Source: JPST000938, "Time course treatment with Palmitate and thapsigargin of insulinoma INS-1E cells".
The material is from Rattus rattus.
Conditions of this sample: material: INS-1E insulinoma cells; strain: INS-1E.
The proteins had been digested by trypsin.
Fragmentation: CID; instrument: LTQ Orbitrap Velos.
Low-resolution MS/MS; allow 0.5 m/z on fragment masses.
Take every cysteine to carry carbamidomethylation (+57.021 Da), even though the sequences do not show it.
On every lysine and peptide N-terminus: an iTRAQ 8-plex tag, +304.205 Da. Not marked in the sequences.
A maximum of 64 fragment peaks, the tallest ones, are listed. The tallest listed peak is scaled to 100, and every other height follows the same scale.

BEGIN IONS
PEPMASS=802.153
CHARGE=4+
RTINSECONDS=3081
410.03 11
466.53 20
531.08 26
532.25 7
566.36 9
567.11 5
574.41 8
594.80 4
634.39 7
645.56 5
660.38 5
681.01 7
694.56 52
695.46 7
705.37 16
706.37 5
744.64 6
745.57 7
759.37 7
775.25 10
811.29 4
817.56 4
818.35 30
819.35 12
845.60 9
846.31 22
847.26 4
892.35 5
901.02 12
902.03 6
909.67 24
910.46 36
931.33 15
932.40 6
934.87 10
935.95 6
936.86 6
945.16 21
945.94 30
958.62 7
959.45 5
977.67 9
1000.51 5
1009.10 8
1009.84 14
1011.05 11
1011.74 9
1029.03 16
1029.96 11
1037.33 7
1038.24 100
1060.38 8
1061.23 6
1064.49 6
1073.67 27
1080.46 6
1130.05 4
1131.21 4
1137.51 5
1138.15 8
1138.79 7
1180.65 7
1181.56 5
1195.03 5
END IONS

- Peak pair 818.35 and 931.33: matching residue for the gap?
  With a residue mass of 113.08, leucine or isoleucine (L/I) matches the gap of 112.98.

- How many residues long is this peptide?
  Its length is 27 residues.

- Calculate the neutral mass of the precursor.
  Subtract 1.00728 from the m/z and multiply the result by 4: 3204.583 Da.

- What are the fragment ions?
  566.36	b8++
634.39	b3
660.38	y5
694.56	b11++
705.37	b4
706.37	b4 isotope
775.25	y6
818.35	b5
819.35	b5 isotope
845.60	y15++
846.31	y7
847.26	y7 isotope
901.02	y16-H2O++ or y25+++
909.67	y16++
931.33	b6
932.40	b6 isotope
945.16	y17++
1009.84	y18++
1029.03	y19-H2O++
1038.24	y19++
1060.38	b7
1061.23	b7 isotope
1073.67	y20++
1080.46	b18++
1138.15	y21++
1180.65	b20++

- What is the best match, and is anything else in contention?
  SIEALLEAGQAQDSQASRAEADQQQTR, 0.99